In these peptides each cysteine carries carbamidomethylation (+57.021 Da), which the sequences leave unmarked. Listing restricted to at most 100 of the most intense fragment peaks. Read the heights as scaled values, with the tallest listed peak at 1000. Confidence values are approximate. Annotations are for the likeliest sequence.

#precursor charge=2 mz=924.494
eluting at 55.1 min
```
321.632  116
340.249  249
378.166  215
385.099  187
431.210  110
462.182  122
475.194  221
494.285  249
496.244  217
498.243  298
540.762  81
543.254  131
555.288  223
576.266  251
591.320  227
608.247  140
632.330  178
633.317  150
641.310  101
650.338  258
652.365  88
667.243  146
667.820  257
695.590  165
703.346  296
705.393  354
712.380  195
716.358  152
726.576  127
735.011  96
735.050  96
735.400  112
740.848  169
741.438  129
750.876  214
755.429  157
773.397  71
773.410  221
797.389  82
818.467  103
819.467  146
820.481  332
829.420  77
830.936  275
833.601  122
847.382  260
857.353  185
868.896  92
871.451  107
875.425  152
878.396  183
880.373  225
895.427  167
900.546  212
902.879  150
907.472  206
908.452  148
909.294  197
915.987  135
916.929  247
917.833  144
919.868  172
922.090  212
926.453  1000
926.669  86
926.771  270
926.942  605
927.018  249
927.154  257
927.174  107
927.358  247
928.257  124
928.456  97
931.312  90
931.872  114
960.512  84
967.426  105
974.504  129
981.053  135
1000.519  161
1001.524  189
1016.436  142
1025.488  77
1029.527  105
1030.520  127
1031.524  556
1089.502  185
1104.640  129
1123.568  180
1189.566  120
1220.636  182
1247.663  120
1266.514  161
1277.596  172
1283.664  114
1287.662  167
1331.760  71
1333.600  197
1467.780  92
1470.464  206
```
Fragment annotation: 591.320 = y5-NH3, 705.393 = y6, 818.467 = b7, 915.987 = precursor-NH3++, 1030.520 = b9, 1283.664 = y11-NH3, 1467.780 = b13
Best match: SLSFLNRPDLPNLAYK [low]
Precursor neutral mass: 1846.973 Da

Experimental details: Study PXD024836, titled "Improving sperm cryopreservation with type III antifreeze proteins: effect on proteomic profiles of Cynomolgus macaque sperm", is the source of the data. The study asks how antifreeze protein III (AFP III) protects cynomolgus macaque sperm during cryopreservation. Sperm proteomes of three groups were compared: fresh sperm, sperm frozen-thawed without AFP III, and sperm frozen-thawed with 0.1 µg/ml AFP III. Experimental condition: organism: Macaca fascicularis; material: sperm. Digestion of the proteins employed trypsin. Note that the instrument was timsTOF Pro.